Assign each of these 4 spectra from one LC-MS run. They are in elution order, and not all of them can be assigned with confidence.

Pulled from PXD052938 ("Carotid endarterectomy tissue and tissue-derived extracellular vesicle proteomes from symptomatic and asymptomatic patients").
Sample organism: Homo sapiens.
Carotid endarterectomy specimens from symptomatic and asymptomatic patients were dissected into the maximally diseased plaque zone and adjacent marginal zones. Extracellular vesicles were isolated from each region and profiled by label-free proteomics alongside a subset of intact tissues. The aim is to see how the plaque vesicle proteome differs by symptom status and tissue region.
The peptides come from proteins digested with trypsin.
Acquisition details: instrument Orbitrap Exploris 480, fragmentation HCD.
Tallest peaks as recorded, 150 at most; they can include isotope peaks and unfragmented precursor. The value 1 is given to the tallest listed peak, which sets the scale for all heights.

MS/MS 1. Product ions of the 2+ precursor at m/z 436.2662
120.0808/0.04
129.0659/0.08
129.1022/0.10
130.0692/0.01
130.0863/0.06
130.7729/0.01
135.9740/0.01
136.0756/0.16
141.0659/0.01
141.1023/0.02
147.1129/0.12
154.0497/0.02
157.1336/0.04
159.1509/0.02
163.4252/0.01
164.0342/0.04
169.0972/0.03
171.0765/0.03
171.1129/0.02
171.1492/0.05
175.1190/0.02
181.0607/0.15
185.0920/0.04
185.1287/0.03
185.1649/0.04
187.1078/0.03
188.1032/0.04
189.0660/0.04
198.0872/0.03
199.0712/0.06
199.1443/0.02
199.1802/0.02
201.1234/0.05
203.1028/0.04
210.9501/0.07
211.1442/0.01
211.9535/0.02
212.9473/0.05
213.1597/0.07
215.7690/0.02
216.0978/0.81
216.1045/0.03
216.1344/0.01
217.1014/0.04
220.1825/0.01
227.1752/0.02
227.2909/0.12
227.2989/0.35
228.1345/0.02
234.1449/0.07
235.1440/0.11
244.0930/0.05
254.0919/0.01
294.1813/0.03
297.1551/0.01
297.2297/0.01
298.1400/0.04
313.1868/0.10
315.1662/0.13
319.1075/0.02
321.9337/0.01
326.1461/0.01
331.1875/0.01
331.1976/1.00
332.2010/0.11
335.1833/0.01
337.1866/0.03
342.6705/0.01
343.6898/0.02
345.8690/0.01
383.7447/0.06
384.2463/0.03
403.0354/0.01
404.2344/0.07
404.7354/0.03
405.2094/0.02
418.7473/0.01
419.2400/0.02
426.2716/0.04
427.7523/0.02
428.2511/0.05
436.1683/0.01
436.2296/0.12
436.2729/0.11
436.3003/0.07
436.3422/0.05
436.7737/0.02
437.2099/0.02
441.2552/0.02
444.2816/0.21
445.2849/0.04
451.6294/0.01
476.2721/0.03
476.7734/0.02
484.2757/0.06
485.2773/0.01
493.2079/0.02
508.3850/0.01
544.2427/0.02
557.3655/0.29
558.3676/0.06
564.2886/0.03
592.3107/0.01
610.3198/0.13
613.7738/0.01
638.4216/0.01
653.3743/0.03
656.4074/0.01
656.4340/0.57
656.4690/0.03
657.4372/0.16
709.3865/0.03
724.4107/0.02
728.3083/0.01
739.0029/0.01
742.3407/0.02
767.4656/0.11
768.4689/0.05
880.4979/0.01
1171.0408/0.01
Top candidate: SQVLLPSK (very high)
Chemical formula: C39H70N10O12
Bonds covered: 6 of 7
Cleavage: one end was not made by the enzyme
Order taken from the database: S1-Q2
Assignments: 147.1129 y1, 234.1449 y2, 331.1976 y3, 444.2816 y4, 557.3655 y5, 656.4340 y6, 216.0978 b2, 315.1662 b3, 428.2511 b4, 129.1022 y1-H2O, 130.0863 y1-NH3, 216.1344 y2-H2O, 313.1868 y3-H2O, 426.2716 y4-H2O, 638.4216 y6-H2O, 767.4656 y7-NH3, 383.7447 y7-H2O(2+), 198.0872 b2-H2O, 199.0712 b2-NH3, 297.1551 b3-H2O, 298.1400 b3-NH3, 188.1032 a2, 427.7523 p-NH3(2+), 185.0920 internal PS, 185.1649 internal VL-CO, 199.1802 internal LL-CO, 211.1442 internal LP, 213.1597 internal VL, 227.1752 internal LL, 228.1345 internal QV, 217.1014 b2 13C, 332.2010 y3 13C, 384.2463 y7-H2O(2+) 13C, 445.2849 y4 13C, 558.3676 y5 13C, 657.4372 y6 13C, 768.4689 y7-NH3 13C

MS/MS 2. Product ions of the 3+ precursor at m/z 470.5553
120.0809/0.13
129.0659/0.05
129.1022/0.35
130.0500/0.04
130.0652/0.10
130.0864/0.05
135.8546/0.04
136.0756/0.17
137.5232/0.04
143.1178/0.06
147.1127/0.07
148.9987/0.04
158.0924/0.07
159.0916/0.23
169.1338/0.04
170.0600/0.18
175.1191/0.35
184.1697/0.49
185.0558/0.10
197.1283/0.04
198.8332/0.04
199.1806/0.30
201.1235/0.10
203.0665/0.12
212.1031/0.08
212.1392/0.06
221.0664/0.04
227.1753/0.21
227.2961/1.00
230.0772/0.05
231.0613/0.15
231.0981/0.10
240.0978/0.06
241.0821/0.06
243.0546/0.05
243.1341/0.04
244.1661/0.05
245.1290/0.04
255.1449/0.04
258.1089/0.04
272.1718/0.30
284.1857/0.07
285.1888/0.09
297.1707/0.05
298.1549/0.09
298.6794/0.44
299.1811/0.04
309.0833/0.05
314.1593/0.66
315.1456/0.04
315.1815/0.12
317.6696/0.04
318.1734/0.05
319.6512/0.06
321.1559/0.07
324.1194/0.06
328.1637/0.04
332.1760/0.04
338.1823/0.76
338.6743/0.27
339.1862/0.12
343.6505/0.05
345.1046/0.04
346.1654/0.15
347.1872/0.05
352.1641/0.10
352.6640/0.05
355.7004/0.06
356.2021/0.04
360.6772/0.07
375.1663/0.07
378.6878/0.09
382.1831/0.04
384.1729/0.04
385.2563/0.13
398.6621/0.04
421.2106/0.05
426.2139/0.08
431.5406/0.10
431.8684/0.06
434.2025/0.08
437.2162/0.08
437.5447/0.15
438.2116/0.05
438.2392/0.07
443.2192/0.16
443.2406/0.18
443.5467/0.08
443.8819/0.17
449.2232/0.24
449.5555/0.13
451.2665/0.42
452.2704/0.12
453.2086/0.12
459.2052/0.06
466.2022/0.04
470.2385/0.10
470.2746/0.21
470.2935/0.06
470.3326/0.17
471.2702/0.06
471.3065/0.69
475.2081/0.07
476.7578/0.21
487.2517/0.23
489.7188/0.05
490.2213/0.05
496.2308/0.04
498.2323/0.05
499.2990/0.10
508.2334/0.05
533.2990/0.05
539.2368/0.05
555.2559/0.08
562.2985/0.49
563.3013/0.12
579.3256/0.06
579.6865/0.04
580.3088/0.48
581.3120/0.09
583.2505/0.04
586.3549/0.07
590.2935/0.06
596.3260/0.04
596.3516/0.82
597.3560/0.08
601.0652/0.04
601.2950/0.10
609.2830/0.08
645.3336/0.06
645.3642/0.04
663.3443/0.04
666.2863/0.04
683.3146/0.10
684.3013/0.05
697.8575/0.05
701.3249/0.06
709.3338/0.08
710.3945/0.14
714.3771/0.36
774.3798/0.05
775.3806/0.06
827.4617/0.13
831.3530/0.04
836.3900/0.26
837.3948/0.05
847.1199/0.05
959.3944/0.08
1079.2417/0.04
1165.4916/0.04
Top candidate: KWQEEM[+15.9949]E[-18.0106]LYR (high); KWQEE[-18.0106]M[+15.9949]ELYR (very low)
The peaks do not settle the modification site.
Chemical formula: C63H92N16O19S
Bonds covered: 7 of 9
Taxon: Homo sapiens
Order taken from the database: K1-W2
Assignments (top candidate): 175.1191 y1, 338.1823 y2, 451.2665 y3, 562.2985 y4, 709.3338 y5, 315.1815 b2, 158.0924 b2(2+), 443.2406 b3, 701.3249 b5, 959.3944 b7, 321.1559 y2-NH3, 645.3336 y5-CH4SO, 346.1654 y5-H2O(2+), 774.3798 y6-CH4SO, 475.2081 y7-H2O(2+), 539.2368 y8-H2O(2+), 297.1707 b2-H2O, 298.1549 b2-NH3, 426.2139 b3-NH3, 555.2559 b4-NH3, 683.3146 b5-H2O, 684.3013 b5-NH3, 449.2232 p-CH4SO(3+), 136.0756 imm Y, 159.0916 imm W, 339.1862 y2 13C, 449.5555 p-CH4SO(3+) 13C, 452.2704 y3 13C, 563.3013 y4 13C

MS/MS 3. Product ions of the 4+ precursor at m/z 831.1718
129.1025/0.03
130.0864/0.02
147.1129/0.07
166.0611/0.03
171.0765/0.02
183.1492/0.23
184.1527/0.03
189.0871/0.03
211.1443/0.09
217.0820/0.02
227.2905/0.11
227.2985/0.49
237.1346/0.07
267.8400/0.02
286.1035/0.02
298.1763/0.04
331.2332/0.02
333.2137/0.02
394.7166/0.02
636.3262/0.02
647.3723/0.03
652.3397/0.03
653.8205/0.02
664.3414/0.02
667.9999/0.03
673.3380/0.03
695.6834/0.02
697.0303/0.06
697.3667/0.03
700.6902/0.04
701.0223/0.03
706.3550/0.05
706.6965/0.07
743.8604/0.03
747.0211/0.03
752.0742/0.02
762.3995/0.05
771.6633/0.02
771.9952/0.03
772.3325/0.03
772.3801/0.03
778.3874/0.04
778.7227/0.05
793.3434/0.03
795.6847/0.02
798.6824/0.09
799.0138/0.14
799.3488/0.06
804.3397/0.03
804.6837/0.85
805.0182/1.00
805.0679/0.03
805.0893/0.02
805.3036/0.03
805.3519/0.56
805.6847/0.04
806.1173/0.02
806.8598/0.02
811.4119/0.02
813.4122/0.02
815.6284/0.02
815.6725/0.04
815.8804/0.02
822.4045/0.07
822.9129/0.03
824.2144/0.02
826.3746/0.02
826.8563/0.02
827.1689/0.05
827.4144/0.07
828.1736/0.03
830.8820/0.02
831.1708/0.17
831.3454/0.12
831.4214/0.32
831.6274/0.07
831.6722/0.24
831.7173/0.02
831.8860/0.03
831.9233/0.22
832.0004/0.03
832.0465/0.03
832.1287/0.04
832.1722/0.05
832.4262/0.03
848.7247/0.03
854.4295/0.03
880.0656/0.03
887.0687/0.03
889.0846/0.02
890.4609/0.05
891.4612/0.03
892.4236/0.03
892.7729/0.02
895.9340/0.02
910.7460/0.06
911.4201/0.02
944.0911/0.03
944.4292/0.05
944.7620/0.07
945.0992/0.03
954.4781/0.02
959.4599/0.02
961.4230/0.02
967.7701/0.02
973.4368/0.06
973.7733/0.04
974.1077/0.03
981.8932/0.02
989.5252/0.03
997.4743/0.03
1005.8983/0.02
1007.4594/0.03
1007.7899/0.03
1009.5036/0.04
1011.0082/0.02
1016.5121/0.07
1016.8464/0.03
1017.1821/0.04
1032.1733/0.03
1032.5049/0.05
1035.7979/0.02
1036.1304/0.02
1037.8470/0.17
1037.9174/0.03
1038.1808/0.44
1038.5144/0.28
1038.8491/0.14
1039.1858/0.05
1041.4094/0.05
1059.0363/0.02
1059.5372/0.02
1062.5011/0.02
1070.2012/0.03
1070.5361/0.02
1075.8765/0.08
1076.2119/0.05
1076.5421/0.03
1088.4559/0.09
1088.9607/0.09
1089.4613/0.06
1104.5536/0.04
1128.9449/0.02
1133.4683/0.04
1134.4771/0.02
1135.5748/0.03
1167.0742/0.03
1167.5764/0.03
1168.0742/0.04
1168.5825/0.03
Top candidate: PISINYRTEIDKPSQM[+15.9949]QVTDVQDNSISVK (moderate); PISINYRTEIDKP[+15.9949]SQMQVTDVQDNSISVK (very low)
The peaks do not settle the modification site.
Taxon: Homo sapiens
Assignments (top candidate): 147.1129 y1, 333.2137 y3, 647.3723 y6, 762.3995 y7, 890.4609 y8, 989.5252 y9, 1104.5536 y10, 1037.8470 y27(3+), 211.1443 b2, 298.1763 b3, 1009.5036 b17(2+), 673.3380 b17(3+), 1059.0363 b18(2+), 706.3550 b18(3+), 1167.0742 b20(2+), 778.3874 b20(3+), 811.4119 b21(3+), 959.4599 b25(3+), 129.1025 y1-H2O, 130.0864 y1-NH3, 183.1492 a2, 831.1708 p(4+), 184.1527 a2 13C, 778.7227 b20(3+) 13C, 831.4214 p(4+) 13C, 831.6722 p(4+) 13C2, 831.9233 p(4+) 13C3, 891.4612 y8 13C, 1038.1808 y27(3+) 13C, 1038.5144 y27(3+) 13C2, 1038.8491 y27(3+) 13C3, 1059.5372 b18(2+) 13C, 1167.5764 b20(2+) 13C, 1168.0742 b20(2+) 13C2, 1168.5825 b20(2+) 13C3

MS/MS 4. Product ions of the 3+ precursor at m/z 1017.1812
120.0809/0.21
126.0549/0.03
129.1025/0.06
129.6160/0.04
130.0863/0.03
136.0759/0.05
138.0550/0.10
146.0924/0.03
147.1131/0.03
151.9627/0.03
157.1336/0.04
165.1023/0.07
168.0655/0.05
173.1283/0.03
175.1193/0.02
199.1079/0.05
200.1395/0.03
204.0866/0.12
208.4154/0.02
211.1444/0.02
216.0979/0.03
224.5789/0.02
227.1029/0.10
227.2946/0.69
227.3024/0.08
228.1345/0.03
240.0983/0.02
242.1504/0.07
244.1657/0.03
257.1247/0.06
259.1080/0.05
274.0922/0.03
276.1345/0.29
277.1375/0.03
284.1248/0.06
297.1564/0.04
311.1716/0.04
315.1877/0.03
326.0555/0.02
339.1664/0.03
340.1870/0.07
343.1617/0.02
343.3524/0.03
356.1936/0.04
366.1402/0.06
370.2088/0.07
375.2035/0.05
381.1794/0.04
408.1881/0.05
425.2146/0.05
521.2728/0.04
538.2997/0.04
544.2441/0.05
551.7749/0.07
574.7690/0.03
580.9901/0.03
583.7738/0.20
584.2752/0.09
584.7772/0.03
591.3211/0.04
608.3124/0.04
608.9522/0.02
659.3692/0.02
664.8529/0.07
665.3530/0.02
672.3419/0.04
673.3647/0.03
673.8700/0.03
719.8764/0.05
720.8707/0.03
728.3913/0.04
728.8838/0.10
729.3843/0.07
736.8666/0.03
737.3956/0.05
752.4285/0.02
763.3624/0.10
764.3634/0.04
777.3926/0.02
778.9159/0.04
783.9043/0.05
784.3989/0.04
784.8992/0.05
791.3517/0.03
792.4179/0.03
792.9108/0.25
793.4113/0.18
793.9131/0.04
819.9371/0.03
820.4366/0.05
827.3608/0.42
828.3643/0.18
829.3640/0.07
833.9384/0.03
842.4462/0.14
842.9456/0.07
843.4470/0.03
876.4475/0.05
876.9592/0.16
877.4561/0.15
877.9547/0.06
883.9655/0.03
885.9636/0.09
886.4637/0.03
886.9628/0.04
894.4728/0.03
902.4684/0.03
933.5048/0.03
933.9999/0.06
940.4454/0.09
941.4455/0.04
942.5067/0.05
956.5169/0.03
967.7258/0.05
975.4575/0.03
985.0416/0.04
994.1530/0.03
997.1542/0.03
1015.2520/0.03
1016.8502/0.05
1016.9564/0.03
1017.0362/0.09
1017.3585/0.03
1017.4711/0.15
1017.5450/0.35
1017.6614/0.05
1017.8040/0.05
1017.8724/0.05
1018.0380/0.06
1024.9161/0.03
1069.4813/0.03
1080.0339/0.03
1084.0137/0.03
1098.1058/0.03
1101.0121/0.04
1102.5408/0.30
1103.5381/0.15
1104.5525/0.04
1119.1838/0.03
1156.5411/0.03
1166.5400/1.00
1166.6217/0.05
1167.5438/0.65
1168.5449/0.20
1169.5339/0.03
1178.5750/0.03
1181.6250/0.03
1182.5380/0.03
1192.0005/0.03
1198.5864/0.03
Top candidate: FQVDNNN[+0.9840]RLLLQQVSLPELPGEYSM[+15.9949]K (moderate); FQVDN[+0.9840]NNRLLLQQVSLPELPGEYSM[+15.9949]K (very low); FQVDNN[+0.9840]NRLLLQQVSLPELPGEYSM[+15.9949]K (very low)
The peaks do not settle the modification site.
Taxon: Homo sapiens
Assignments (top candidate): 147.1131 y1, 381.1794 y3, 544.2441 y4, 827.3608 y7, 940.4454 y8, 1069.4813 y9, 1166.5400 y10, 583.7738 y10(2+), 1166.6217 y20(2+), 276.1345 b2, 375.2035 b3, 1102.5408 b9, 551.7749 b9(2+), 608.3124 b10(2+), 664.8529 b11(2+), 728.8838 b12(2+), 792.9108 b13(2+), 842.4462 b14(2+), 885.9636 b15(2+), 942.5067 b16(2+), 129.1025 y1-H2O, 130.0863 y1-NH3, 763.3624 y7-CH4SO, 876.4475 y8-CH4SO, 574.7690 y10-H2O(2+), 259.1080 b2-NH3, 1198.5864 b10-NH3, 719.8764 b12-H2O(2+), 783.9043 b13-H2O(2+), 833.9384 b14-NH3(2+), 876.9592 b15-H2O(2+), 933.5048 b16-H2O(2+), 933.9999 b16-NH3(2+), 199.1079 internal PE-CO, 200.1395 internal QV-CO, 211.1444 internal LP, 227.1029 internal PE, 228.1345 internal QV, 242.1504 internal LQ, 257.1247 internal QQ, 284.1248 internal PGE, 340.1870 internal LPE, 343.1617 internal QVD, 356.1936 internal QQV, 370.2088 internal LQQ, 120.0809 imm F, 136.0759 imm Y, 277.1375 b2 13C, 584.2752 y10(2+) 13C, 584.7772 y10(2+) 13C2, 665.3530 b11(2+) 13C, 729.3843 b12(2+) 13C, 764.3634 y7-CH4SO 13C, 784.3989 b13-H2O(2+) 13C, 784.8992 b13-H2O(2+) 13C2, 793.4113 b13(2+) 13C, 793.9131 b13(2+) 13C2, 828.3643 y7 13C, 829.3640 y7 13C2, 842.9456 b14(2+) 13C, 843.4470 b14(2+) 13C2, 877.4561 b15-H2O(2+) 13C, 877.9547 b15-H2O(2+) 13C2, 886.4637 b15(2+) 13C, 886.9628 b15(2+) 13C2, 941.4455 y8 13C, 1103.5381 b9 13C, 1167.5438 y10 13C, 1168.5449 y10 13C2